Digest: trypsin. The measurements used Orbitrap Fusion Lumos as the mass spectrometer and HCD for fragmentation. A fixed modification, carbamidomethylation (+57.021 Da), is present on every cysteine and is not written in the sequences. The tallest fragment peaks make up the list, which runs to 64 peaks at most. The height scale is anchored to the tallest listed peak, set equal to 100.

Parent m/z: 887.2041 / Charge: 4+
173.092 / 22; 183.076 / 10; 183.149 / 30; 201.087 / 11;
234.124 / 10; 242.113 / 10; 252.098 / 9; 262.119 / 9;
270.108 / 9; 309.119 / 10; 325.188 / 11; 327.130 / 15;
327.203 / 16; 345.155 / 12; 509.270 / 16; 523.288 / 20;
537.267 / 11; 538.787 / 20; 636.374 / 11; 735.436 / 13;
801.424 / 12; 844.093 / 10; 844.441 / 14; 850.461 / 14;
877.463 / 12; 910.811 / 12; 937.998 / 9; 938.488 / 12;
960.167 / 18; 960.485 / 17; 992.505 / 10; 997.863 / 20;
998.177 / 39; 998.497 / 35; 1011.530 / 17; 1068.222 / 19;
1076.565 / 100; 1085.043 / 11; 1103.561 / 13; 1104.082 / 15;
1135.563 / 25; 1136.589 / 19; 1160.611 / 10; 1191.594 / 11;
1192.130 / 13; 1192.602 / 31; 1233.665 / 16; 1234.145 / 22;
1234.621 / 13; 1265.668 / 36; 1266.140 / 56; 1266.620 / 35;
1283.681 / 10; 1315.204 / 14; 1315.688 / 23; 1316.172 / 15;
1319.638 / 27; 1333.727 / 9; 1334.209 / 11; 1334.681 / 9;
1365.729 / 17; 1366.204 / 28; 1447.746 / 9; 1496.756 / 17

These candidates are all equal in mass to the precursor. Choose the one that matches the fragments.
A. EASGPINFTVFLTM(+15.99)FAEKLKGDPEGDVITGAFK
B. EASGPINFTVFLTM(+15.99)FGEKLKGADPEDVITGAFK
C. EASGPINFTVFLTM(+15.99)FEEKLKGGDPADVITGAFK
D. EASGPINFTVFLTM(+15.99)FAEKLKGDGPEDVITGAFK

B, peptide EASGPINFTVFLTM(+15.99)FGEKLKGADPEDVITGAFK. Totals of matched b and y ions: 16 for A, 21 for B, 16 for C and 18 for D.

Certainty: 0.99
Matched peaks: 523.29 [y5] | 636.37 [y6] | 735.44 [y7] | 850.46 [y8] | 1076.57 [y10] | 538.79 [y10(2+)] | 1191.59 [y11] | 1319.64 [y13] | 1447.75 [y14] | 938.00 [y18(2+)] | 1011.53 [y19(2+)] | 1085.04 [y20(2+)] | 1135.56 [y21(2+)] | 1192.13 [y22(2+)] | 1265.67 [y23(2+)] | 844.09 [y23(3+)] | 1315.20 [y24(2+)] | 1365.73 [y25(2+)] | 910.81 [y25(3+)] | 997.86 [y27(3+)] | 201.09 [b2] | 183.08 [b2-18] | 270.11 [b3-18] | 327.13 [b4-18] | 537.27 [b6-18] | 998.50 [b10-18] | 173.09 [a2] | 234.12 [internal NF-28] | 242.11 [internal SGP] | 262.12 [internal NF] | 325.19 [internal PIN]